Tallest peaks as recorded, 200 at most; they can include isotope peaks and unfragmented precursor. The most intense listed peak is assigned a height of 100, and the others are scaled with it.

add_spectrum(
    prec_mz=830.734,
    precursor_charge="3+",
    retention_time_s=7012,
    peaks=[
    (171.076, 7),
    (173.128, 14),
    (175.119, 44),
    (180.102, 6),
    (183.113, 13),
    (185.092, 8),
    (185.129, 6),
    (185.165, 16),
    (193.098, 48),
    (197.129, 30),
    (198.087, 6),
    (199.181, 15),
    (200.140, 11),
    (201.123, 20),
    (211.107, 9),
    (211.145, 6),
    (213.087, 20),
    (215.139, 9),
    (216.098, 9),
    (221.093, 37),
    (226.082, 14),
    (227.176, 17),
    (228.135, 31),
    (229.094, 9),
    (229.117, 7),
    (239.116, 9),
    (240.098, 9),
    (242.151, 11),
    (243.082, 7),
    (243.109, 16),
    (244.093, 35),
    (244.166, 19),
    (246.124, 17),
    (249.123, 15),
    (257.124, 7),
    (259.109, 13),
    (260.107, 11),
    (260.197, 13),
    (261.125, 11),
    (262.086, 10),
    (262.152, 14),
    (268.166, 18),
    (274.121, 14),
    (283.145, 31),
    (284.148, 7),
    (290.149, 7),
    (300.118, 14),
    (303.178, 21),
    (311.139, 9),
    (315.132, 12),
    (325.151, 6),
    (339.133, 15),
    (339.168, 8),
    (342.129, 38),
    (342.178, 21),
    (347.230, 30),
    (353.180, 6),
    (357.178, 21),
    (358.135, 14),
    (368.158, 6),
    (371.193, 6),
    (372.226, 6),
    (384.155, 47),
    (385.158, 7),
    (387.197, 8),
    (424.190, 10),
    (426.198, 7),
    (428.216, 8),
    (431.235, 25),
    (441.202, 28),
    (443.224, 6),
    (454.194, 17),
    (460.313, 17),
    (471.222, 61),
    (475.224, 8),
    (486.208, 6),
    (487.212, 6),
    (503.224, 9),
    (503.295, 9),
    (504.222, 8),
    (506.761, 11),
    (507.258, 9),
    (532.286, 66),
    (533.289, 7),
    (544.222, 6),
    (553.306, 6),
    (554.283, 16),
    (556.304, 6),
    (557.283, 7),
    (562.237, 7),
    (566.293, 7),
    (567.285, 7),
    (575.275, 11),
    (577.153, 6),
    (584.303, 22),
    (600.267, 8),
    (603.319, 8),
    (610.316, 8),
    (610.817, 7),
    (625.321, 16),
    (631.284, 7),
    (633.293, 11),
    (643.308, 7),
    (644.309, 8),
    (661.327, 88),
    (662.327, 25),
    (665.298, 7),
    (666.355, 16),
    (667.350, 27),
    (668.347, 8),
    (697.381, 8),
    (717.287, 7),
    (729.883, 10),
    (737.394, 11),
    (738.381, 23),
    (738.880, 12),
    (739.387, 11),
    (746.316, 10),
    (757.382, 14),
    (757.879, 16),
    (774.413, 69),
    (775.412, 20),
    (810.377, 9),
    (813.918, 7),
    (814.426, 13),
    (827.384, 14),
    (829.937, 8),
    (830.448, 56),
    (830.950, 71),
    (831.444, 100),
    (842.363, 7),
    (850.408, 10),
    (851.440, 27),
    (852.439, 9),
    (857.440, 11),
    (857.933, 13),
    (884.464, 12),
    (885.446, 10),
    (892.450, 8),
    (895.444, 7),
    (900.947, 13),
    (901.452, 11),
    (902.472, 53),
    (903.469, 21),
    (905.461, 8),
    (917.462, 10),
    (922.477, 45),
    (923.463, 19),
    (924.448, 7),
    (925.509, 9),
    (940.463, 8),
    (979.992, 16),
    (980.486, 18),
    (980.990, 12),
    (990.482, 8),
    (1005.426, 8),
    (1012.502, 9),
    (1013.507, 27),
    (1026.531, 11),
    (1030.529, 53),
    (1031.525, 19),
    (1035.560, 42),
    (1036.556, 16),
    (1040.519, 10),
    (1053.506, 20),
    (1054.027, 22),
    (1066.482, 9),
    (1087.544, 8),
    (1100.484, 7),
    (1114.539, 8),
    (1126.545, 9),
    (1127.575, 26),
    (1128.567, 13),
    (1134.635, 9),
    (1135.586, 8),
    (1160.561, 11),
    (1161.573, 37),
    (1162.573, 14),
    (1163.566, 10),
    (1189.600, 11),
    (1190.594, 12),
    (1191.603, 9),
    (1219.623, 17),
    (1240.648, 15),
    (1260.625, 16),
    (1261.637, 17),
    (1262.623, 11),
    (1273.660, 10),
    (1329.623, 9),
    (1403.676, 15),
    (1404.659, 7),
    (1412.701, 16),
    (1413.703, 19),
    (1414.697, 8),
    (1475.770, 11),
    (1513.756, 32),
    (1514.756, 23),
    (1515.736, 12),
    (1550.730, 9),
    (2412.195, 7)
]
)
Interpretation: INNEIDQLM(ox)NQMQQIETQQR (confident, 99%)
PTMs: oxidation on M9; Molecular formula: C100H168N32O38S2; Calculated monoisotopic mass: 2489.1639 Da; Intensity explained: 32%; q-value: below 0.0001; Protein's organism: Mus musculus; Measured neutral mass: 2489.180 Da; Order not fixed by the main ion series: I1-N2, D6-Q7, N10-Q11
Assigned peaks:
175.119,y1 +R
303.178,y2 +Q
431.235,y3 +Q
532.286,y4 +T
661.327,y5 +E
774.413,y6 +I
902.472,y7 +Q
1030.529,y8 +Q
1161.573,y9 +M
1403.676,y11 +NQ
228.135,b2 +IN
342.178,b3 +N
471.222,b4 +E
584.303,b5 +I
827.384,b7 +DQ
940.463,b8 +L
1329.623,b11 +M(ox)NQ
643.308,y5-18
644.309,y5-17
757.382,y6-17
884.464,y7-18
885.446,y7-17
443.224,y7-17^2
1013.507,y8-17
506.761,y8-18^2
1066.482,y17-17^2
211.107,b2-17
325.151,b3-17
454.194,b4-17
566.293,b5-18
567.285,b5-17
922.477,b8-18
200.140,a2
339.168,int(NEI-18)
353.180,int(QIE-18)
357.178,int(NEI)
358.135,int(NNE)
371.193,int(QIE)
487.212,int(ETQQ)
507.258,y8-18^2 isotope
533.289,y4 isotope
662.327,y5 isotope
775.412,y6 isotope
903.469,y7 isotope
1031.525,y8 isotope
1162.573,y9 isotope

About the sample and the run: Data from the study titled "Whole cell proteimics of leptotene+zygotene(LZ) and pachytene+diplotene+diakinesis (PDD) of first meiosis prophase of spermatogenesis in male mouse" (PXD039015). This one is from Mus musculus. The digest was prepared with trypsin. Acquisition details: instrument Q Exactive Plus, fragmentation HCD.